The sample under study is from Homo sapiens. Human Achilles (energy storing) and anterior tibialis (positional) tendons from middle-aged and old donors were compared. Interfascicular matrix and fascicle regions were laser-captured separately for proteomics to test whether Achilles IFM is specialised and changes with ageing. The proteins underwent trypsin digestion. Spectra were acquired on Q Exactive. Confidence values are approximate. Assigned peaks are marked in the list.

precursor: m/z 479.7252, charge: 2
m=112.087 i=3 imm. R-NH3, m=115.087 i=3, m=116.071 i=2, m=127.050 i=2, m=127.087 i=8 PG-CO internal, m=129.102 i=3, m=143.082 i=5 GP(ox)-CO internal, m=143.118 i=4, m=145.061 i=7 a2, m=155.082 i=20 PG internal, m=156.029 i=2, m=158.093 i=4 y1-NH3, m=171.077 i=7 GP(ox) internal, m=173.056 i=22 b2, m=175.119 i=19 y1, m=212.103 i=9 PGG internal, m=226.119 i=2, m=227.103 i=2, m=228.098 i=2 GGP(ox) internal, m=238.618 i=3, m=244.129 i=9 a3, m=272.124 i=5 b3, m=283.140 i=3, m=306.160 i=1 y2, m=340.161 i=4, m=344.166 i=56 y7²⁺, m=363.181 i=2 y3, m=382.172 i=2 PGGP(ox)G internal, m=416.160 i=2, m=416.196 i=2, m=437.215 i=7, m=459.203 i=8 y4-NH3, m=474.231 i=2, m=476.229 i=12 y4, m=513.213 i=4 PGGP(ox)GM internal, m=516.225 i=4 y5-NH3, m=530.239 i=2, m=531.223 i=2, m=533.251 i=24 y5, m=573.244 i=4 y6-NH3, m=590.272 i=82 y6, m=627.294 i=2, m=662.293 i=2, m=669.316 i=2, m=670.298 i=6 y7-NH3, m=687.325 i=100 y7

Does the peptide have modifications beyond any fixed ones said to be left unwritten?
Affirmative: oxidation on P7.

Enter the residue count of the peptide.
Number of residues: 10.

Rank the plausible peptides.
DGVPGGP(ox)GMR
Probability: 90%
Other contenders: none

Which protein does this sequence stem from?
Collagen alpha-1(III) chain (COL3A1, P02461), residues 527 to 536.